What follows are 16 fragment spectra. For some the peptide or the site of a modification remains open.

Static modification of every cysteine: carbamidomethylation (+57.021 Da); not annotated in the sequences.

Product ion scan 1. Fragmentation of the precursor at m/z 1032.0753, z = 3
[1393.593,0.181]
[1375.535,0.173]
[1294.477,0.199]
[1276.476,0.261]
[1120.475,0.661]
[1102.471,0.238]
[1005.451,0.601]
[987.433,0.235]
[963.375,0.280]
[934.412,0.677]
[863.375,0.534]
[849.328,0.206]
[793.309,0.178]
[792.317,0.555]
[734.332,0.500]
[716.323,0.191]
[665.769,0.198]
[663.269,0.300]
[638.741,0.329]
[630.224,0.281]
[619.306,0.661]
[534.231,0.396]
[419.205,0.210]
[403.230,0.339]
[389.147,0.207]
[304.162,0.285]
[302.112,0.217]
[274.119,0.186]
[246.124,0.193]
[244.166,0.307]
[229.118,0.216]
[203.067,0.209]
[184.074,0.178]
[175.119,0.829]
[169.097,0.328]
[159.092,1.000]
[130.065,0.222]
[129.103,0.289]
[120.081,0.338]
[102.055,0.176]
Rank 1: RFDDEEGNES(ph)DVLDSWDAAEDSEVER
Confidence: 95%
Not ruled out: n/a
Labelled peaks:
imm(E) 102.055
imm(F) 120.081
imm(W) 159.092
y1 175.119
DS internal 203.067
LD internal 229.118
SW-CO internal 246.124
SW internal 274.119
WD internal 302.112
y2 304.162
DSW internal 389.147
y3 403.230
b3 419.205
b4 534.231
y5 619.306
b11-H3PO4 2+ 638.741
b5 663.269
y6-H2O 716.323
y6 734.332
b6 792.317
b6 13C 793.309
y7 863.375
y8 934.412
b8 963.375
y9-H2O 987.433
y9 1005.451
y10-H2O 1102.471
y10 1120.475
b11-H3PO4 1276.476
b12-H3PO4 1375.535
y12 1393.593

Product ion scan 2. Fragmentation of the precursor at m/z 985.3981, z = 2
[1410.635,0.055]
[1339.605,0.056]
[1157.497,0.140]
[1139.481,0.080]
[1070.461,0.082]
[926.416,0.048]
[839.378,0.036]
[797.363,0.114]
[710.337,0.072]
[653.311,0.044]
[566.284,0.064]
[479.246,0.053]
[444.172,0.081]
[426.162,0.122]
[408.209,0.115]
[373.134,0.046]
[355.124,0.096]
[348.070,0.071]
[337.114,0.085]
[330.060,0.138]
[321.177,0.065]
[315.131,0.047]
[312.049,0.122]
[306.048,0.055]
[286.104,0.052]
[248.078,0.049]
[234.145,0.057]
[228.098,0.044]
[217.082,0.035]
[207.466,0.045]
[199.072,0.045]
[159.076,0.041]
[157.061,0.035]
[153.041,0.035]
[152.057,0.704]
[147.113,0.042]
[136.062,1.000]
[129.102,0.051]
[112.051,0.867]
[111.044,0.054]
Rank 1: ESSSAAS(ph)ISGSESGSSASSSK
Confidence: 90%
Not ruled out: n/a
Labelled peaks:
y1-H2O 129.102
y1 147.113
b2-H2O 199.072
b2 217.082
y2 234.145
b3-H2O 286.104
y3 321.177
b4-H2O 373.134
y4 408.209
b5-H2O 444.172
y5 479.246
y6 566.284
y7 653.311
y8 710.337
y9 797.363
y10 926.416
y12 1070.461
y13-H2O 1139.481
y13 1157.497
y15-H3PO4 1339.605
y16-H3PO4 1410.635

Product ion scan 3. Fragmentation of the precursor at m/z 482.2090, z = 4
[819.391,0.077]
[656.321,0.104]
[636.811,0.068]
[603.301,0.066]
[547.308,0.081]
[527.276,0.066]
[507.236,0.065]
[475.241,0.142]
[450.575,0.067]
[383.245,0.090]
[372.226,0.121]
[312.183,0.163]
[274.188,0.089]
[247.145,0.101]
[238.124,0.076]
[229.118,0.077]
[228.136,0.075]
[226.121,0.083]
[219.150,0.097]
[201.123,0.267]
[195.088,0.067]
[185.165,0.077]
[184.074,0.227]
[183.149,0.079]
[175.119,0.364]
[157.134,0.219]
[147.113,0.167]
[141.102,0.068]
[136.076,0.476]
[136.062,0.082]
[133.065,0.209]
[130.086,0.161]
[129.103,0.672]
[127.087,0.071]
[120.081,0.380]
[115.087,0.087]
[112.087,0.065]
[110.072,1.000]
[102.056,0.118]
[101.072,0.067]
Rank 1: ARVS(ph)MEYHGPDGAYHR
Confidence: 99%
Not ruled out: n/a
Labelled peaks:
imm(E) 102.056
imm(H) 110.072
imm(R-NH3) 112.087
imm(Y) 136.076
y1 175.119
y3 2+ 238.124
y3 475.241
b9-H3PO4 2+ 507.236
b5-H3PO4 527.276
y5 603.301
b6-H3PO4 656.321

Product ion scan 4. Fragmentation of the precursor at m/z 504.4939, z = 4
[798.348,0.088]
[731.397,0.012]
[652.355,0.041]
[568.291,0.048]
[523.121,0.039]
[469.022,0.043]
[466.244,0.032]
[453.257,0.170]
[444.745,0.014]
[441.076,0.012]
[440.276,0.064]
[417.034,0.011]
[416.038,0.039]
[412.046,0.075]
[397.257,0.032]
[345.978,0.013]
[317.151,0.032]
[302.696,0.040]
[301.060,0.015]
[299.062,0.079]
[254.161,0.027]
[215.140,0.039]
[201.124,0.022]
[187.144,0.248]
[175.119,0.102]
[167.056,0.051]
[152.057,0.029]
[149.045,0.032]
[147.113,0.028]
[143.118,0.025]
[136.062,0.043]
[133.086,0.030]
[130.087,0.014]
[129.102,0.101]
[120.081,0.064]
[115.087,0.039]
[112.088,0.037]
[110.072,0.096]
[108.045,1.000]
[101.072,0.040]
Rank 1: unassigned

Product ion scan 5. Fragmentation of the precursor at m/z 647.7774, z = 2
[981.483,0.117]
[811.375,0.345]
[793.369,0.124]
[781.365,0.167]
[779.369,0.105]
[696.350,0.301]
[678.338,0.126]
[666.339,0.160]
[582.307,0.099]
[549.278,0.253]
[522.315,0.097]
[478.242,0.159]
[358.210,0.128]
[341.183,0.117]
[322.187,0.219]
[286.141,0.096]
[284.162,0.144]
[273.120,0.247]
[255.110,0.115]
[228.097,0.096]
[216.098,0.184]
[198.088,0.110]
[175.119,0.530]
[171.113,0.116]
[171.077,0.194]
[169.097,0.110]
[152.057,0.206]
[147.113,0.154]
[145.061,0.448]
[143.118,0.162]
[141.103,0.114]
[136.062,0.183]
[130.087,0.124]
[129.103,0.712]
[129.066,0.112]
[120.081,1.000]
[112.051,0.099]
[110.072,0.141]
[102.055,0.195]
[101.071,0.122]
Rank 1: SGAGLDFASS(ph)FR
Confidence: 55%
Not ruled out: SGAGLDFAS(ph)SFR (40%)
These differ only in where the modification sits.
Labelled peaks (first sequence):
GA-CO internal 101.071
imm(F) 120.081
GA internal 129.066
GL-CO internal 143.118
b2 145.061
GL internal 171.113
y1 175.119
b3-H2O 198.088
b3 216.098
b4-H2O 255.110
b4 273.120
GLD internal 286.141
y2 322.187
y4-H3PO4 478.242
y5-H3PO4 549.278
y6-H3PO4 696.350
y7-H3PO4 811.375
y9-H3PO4 981.483

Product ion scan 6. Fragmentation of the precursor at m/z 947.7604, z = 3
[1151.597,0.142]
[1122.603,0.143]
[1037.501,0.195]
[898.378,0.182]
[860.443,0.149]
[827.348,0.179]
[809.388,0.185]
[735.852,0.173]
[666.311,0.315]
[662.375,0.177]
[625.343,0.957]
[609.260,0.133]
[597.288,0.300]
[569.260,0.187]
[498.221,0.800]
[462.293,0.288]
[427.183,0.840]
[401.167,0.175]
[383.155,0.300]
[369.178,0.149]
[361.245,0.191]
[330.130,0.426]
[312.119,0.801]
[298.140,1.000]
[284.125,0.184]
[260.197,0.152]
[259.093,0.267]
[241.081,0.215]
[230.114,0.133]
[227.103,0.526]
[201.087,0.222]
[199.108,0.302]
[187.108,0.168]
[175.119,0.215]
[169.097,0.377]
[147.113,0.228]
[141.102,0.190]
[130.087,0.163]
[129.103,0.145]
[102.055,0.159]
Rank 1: unassigned

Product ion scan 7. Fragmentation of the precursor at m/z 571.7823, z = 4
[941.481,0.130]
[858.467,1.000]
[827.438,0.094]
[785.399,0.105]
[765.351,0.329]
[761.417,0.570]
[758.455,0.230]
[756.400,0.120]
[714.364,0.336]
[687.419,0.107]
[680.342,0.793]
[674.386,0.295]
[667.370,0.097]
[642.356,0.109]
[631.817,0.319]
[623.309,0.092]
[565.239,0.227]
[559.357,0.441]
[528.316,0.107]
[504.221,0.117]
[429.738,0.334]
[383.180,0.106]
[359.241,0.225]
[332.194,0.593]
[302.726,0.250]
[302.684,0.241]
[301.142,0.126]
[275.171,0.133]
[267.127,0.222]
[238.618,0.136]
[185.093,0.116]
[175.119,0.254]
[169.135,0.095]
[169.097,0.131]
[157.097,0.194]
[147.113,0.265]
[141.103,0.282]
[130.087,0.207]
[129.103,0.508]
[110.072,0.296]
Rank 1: not identified

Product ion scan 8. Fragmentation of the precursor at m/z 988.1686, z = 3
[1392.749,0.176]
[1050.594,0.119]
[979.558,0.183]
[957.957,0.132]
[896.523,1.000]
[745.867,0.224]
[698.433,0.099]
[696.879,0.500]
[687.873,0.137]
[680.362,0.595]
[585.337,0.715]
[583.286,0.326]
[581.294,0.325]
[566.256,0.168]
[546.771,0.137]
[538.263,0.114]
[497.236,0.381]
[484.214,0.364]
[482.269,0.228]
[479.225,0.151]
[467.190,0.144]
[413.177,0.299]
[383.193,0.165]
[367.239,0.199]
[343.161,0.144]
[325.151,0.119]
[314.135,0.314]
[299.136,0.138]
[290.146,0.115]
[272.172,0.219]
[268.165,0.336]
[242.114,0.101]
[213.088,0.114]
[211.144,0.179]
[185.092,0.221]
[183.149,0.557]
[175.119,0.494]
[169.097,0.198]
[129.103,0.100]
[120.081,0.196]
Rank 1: not identified

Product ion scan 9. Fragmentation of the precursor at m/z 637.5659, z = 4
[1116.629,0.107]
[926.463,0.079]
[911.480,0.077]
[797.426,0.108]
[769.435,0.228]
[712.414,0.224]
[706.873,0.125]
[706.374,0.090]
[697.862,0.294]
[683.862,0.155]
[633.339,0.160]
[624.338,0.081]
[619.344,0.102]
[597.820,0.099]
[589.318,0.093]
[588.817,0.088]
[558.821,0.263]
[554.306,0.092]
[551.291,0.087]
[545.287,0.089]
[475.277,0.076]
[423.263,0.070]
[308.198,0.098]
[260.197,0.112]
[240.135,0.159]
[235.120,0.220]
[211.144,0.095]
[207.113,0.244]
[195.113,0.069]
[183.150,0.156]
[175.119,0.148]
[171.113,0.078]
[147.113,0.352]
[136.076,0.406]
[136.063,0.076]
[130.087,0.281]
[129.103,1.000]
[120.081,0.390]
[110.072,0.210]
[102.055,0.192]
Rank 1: unidentified

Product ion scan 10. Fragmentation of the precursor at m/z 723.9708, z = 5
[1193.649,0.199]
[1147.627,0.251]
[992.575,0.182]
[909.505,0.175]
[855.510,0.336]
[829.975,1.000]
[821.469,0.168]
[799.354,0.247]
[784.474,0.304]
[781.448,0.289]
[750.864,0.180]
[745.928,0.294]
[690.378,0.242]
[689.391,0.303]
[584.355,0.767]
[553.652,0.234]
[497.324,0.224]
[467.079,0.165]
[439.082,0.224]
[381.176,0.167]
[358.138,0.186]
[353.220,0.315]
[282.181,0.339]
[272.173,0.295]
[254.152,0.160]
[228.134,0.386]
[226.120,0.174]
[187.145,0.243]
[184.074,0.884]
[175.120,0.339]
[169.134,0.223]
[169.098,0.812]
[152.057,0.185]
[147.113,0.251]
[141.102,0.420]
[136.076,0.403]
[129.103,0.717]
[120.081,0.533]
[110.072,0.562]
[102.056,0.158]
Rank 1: no confident match

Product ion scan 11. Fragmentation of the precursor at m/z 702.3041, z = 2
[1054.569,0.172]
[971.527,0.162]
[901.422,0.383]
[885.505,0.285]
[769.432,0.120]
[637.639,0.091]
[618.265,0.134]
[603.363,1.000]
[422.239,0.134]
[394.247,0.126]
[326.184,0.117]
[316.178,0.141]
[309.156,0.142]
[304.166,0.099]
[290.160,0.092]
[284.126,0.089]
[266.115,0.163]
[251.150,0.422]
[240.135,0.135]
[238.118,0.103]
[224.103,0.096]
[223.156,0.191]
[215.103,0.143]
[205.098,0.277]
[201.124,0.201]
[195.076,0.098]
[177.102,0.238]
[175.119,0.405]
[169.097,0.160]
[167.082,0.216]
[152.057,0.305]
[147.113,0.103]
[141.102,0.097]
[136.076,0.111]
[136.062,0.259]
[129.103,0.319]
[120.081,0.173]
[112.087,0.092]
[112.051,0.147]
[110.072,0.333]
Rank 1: unidentified

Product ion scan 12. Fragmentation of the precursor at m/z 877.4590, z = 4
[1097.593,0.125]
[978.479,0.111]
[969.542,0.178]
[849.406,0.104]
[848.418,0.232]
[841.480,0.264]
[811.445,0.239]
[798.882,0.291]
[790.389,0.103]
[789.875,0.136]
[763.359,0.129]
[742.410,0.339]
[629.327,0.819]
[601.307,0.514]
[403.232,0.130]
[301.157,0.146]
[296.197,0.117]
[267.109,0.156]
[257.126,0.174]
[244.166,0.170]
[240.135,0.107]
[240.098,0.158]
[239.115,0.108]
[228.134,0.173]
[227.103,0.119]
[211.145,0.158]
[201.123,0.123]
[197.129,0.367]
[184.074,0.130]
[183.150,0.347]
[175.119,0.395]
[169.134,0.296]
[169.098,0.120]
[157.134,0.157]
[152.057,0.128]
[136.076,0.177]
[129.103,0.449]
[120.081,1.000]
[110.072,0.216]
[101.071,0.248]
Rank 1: no reliable match

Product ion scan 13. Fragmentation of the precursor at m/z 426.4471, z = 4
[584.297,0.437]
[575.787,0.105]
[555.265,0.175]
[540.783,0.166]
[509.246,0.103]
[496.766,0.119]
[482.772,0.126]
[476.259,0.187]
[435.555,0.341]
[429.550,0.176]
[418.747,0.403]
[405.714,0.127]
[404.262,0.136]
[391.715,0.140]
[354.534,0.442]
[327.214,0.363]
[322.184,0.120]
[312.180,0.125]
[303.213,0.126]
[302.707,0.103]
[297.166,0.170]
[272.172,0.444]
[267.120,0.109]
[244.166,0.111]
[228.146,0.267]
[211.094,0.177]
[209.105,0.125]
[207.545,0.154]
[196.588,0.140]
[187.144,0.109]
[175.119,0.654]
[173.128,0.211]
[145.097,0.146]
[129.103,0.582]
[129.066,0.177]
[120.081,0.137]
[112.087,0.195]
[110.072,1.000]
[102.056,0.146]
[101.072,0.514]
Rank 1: GATAHSEDGGS(ph)PKRPR
Confidence: 99%
Not ruled out: n/a
Labelled peaks:
a2 101.072
imm(E) 102.056
imm(H) 110.072
imm(R-NH3) 112.087
b2 129.066
y1 175.119
AH internal 209.105
y2 272.172
y5 2+ 327.214
y8-H3PO4 2+ 418.747
y9-H3PO4 2+ 476.259
y10-H3PO4 2+ 540.783
y11-H3PO4 2+ 584.297

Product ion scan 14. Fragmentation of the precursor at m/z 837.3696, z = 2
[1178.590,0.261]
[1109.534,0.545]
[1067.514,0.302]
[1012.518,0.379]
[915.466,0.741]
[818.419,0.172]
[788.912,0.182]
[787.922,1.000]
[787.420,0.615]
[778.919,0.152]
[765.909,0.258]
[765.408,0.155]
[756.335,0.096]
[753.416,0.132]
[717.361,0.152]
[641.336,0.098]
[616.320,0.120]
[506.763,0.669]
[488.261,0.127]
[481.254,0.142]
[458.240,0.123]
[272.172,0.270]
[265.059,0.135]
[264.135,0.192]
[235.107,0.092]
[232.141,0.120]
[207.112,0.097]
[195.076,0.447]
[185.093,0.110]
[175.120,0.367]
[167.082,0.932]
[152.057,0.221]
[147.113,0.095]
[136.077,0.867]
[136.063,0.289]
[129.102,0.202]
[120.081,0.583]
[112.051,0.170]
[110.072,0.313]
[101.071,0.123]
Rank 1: FSYPS(ph)PPTTQQQGR
Confidence: 95%
Not ruled out: FS(ph)YPSPPTTQQQGR (5%)
These differ only in where the modification sits.
Labelled peaks (first sequence):
imm(Q) 101.071
imm(F) 120.081
imm(Y) 136.077
y1 175.120
a2 207.112
y2 232.141
b2 235.107
PS(ph) internal 265.059
y8 2+ 458.240
y4 488.261
y9 2+ 506.763
y5 616.320
y6 717.361
y7 818.419
y8 915.466
y9 1012.518
y11-H3PO4 1178.590

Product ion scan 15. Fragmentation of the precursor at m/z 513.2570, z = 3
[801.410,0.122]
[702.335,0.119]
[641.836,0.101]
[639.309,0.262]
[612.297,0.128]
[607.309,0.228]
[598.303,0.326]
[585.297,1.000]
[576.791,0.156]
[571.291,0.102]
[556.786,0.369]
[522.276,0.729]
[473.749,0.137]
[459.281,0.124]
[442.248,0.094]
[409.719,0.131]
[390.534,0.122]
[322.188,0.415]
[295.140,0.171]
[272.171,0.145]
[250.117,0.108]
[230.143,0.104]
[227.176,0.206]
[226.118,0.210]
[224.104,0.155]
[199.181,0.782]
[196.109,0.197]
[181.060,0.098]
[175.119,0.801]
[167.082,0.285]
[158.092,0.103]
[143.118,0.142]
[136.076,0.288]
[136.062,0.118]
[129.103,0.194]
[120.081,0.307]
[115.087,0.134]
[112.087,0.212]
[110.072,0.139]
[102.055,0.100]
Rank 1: ILTS(ph)PQVMEAGRR
Confidence: 98%
Not ruled out: n/a
Labelled peaks:
imm(E) 102.055
imm(R-NH3) 112.087
y1-NH3 158.092
y1 175.119
a2 199.181
PQ internal 226.118
b2 227.176
y4 2+ 230.143
y7 2+ 409.719
y4-NH3 442.248
y4 459.281
y8 2+ 473.749
y9 2+ 522.276
y10-H3PO4 2+ 556.786
y5-NH3 571.291
y11-H3PO4 2+ 607.309

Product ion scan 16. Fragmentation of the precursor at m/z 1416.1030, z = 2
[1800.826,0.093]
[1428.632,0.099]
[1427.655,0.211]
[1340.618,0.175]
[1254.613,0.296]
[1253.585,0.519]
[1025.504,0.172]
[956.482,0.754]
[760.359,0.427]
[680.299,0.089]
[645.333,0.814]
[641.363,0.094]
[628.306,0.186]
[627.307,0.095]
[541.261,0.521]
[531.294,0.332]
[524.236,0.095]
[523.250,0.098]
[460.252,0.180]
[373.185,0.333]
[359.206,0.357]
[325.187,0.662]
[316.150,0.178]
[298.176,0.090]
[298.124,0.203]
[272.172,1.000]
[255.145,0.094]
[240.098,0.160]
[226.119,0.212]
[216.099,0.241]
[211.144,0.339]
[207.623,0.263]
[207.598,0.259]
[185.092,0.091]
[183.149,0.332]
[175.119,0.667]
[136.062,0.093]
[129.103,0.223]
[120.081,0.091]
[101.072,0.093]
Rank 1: not identified

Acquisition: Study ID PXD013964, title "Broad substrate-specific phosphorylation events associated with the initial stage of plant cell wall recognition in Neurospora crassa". Derived from Neurospora crassa. Mycelia lysed, reduced, alkylated, trypsin digested, C18 desalted; 200 µg peptides enriched for phosphopeptides by Fe3+-NTA IMAC; label-free LC-MS/MS on Q Exactive (HF) for global and phospho-proteome.